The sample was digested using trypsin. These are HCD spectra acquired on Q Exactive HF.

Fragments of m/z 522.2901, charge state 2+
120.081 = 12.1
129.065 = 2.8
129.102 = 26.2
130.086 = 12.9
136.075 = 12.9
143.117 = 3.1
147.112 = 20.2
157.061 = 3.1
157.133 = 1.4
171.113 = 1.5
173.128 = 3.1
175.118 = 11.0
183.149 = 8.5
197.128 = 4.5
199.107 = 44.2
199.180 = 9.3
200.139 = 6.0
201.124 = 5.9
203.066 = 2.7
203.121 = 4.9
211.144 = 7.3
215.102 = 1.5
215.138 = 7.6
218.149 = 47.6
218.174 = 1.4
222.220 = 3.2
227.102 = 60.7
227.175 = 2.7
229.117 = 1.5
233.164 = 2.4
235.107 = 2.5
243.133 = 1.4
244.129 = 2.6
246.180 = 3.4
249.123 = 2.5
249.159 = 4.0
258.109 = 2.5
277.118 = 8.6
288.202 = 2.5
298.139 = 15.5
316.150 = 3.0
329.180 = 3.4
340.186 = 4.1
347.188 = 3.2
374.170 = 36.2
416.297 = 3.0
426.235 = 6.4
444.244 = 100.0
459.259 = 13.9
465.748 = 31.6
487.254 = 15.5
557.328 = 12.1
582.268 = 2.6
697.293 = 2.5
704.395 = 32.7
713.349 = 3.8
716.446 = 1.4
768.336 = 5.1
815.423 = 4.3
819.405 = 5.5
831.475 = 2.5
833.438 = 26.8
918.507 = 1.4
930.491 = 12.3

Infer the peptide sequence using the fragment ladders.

The neutral mass calculated from the precursor m/z 522.2901 and charge 2+ is 1042.566 Da.

The y series is read from the C-terminus and starts from water plus a proton (19.018):
y1 147.112: +128.094 = K
y2 218.149: +71.037 = A
y3 347.188: +129.039 = E
y4 444.244: +97.056 = P
y5 557.328: +113.084 = L/I
y6 704.395: +147.067 = F
y7 833.438: +129.043 = E
y8 930.491: +97.053 = P
Final y -> MH+: 113.08 = L/I

b ions, from the N-terminus, starting at a proton (1.007):
b2 211.144: +210.137 = a gap, perhaps L/I + P
b3 340.186: +129.042 = E
b4 487.254: +147.068 = F

The spectrum matches IPEFIPEAK, whose calculated mass is 1042.570 Da. The mass differences alone cannot distinguish L from I.

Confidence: 0.99
Peak annotations:
  444.244 y4
  227.102 internal PE
  218.149 y2
  199.107 internal PE-CO
  374.170 internal PEF
  704.395 y6
  465.748 y8++
  833.438 y7
  129.102 y1-H2O
  147.112 y1
  298.139 internal PEA
  487.254 b4
  459.259 a4
  130.086 y1-NH3
  930.491 y8
  557.328 y5
  120.081 imm F
  277.118 internal EF
  183.149 a2
  211.144 b2
  426.235 y4-H2O
  200.139 y2-H2O
  201.124 y2-NH3
  815.423 y7-H2O
  340.186 b3
  713.349 internal PEFIPE
  329.180 y3-H2O
  347.188 y3
  249.123 internal EF-CO